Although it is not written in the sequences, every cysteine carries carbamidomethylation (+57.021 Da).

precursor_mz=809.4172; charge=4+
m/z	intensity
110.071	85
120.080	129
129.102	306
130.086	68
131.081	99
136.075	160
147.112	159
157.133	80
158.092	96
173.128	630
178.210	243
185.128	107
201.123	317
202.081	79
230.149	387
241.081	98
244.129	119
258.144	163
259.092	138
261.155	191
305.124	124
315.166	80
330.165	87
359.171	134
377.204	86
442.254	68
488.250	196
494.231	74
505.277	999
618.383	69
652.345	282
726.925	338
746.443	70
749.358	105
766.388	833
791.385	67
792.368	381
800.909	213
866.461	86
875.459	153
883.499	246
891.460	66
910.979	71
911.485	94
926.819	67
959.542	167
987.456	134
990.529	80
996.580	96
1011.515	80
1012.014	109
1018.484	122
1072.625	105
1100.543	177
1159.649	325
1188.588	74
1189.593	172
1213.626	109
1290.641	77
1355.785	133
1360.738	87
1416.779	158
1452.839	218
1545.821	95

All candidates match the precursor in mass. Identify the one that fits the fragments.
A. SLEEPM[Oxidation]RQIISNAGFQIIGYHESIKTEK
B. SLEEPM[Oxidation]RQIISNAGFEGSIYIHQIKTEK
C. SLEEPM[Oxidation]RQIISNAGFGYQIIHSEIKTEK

Candidate B: SLEEPM[Oxidation]RQIISNAGFEGSIYIHQIKTEK.

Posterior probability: 0.99
Peak identities: 110.07 = imm. H, 120.08 = imm. F, 129.10 = y1-H2O, 130.09 = y1-NH3, 136.08 = imm. Y, 147.11 = y1, 173.13 = a2, 201.12 = b2, 258.14 = y2-H2O, 315.17 = internal-ISN, 330.17 = b3, 377.20 = y3, 442.25 = y7(2+), 494.23 = b8(2+), 618.38 = y5, 746.44 = y6, 866.46 = y7-NH3, 875.46 = y15(2+), 883.50 = y7, 910.98 = y16(2+), 911.49 = y16(2+) 13C, 987.46 = b8, 996.58 = y8, 1011.52 = y18(2+), 1012.01 = y18(2+) 13C, 1100.54 = b9, 1159.65 = y9, 1213.63 = b10, 1416.78 = y12, 1545.82 = y13